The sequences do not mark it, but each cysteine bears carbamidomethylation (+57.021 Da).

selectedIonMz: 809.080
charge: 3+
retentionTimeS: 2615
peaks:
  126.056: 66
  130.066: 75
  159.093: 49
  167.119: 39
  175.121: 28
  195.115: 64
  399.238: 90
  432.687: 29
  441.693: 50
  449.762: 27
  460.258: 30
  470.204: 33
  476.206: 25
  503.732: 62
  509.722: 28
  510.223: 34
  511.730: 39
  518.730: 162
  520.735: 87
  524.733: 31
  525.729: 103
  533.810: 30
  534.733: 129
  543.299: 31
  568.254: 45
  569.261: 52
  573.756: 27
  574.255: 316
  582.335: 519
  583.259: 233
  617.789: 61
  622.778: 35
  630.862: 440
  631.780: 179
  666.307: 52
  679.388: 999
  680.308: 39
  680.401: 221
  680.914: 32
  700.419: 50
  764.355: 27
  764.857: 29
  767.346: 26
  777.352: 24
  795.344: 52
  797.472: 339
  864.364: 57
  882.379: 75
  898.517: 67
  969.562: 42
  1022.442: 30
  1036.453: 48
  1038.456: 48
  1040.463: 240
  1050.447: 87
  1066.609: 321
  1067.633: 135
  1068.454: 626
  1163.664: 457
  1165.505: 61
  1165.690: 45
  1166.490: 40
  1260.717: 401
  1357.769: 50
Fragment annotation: 175.12 = y1 +R, 700.42 = y8, 797.47 = y9 +P, 399.24 = y9++, 898.52 = y10 +T, 449.76 = y10++, 969.56 = y11 +A, 1066.61 = y12 +P, 533.81 = y12++, 1163.66 = y13 +P, 582.34 = y13++, 1260.72 = y14 +P, 630.86 = y14++, 1357.77 = y15 +P, 679.39 = y15++, 666.31 = b6, 795.34 = b7 +E, 882.38 = b8 +S, 441.69 = b8++, 1068.45 = b9 +W, 534.73 = b9++, 1165.51 = b10 +P, 583.26 = b10++, 631.78 = b11++ +P, 680.31 = b12++ +P, 764.36 = b14++ +PA, 864.36 = b8-H2O, 432.69 = b8-H2O++, 1050.45 = b9-H2O, 525.73 = b9-H2O++, 574.26 = b10-H2O++, 622.78 = b11-H2O++, 767.35 = a7, 1040.46 = a9, 167.12 = internal PP-CO, 195.12 = internal PP, 460.26 = internal PPPPA, 159.09 = imm. W, 764.86 = b14++ M+1
Putative peptide: AGN(deam)REHESWPPPPATPGAGGLAVR
Chance of being right: 0.99
Other contenders: nothing close
Modifications: deamidation on N3
Formula: C106H161N33O33
Calculated mass: 2424.1935 Da
Matched intensity: 81%
From protein: N-acetylglucosamine-1-phosphodiester alpha-N-acetylglucosaminidase (NAGPA, Q9UK23)
Position in protein: 56-79
Taxon: Homo sapiens
Neutral mass: 2424.218 Da
Residues the ladder does not order: A1-H6, G17-V23

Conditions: organism=Homo sapiens. Digest: trypsin. Which fragmentation method? HCD.